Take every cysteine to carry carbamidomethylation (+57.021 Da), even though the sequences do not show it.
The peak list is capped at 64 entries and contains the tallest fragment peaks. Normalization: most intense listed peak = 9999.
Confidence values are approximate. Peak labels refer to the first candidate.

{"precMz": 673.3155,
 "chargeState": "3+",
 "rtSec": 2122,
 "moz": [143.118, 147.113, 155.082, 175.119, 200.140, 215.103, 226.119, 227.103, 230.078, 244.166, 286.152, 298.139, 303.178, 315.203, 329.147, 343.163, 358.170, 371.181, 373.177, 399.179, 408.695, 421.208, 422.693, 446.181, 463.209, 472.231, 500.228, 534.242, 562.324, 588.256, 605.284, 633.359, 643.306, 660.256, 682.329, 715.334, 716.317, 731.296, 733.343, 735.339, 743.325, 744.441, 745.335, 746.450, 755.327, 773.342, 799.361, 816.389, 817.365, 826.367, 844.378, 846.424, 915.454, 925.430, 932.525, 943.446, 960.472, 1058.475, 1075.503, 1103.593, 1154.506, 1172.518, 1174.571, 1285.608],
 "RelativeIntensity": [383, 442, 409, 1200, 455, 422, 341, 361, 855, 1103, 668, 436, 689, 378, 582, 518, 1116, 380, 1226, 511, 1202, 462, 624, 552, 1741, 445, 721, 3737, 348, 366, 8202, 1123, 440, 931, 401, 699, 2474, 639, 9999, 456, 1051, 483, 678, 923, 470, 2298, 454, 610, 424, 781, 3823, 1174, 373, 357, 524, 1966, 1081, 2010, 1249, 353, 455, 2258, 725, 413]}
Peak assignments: 733.343 y(6), 605.284 y(5), 844.378 b(8), 534.242 y(4), 716.317 y(6)-17, 773.342 b(7), 1172.518 b(11), 1058.475 b(10), 943.446 b(9), 463.209 y(3), 1075.503 y(9), 175.119 y(1), 846.424 y(7), 960.472 y(8), 660.256 b(6), 230.078 internal DN, 826.367 b(8)-18, 1174.571 y(10), 500.228 b(5), 303.178 y(2), 286.152 y(2)-17, 422.693 b(8)^2+, 816.389 a(8), 329.147 internal VDN, 446.181 y(3)-17, 343.163 internal DNI, 399.179 b(4), 755.327 b(7)-18, 1154.506 b(11)-18, 472.231 b(9)^2+, 643.306 b(12)^2+, 215.103 internal VD, 1285.608 b(12), 371.181 a(4), 915.454 a(9), 588.256 y(5)-17, 925.430 b(9)-18
Proposed sequence: GFGHTCIAVDNIQAACQR, probability 0.99
PTMs: only the fixed ones | Precursor error: -0.6 ppm | Protein: lactoylglutathione lyase (FUG_LOCUS188005, A0A2H3G366) | Position in protein: 138-155 | Taxon: Gibberella zeae | Observed mass: 2016.925 Da

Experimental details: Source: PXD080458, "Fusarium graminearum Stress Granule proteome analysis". The specimen is from Fusarium graminearum. Sample details: extract: stress granule-enriched fraction. Proteins were subjected to digestion with trypsin. MS/MS acquired on Q Exactive.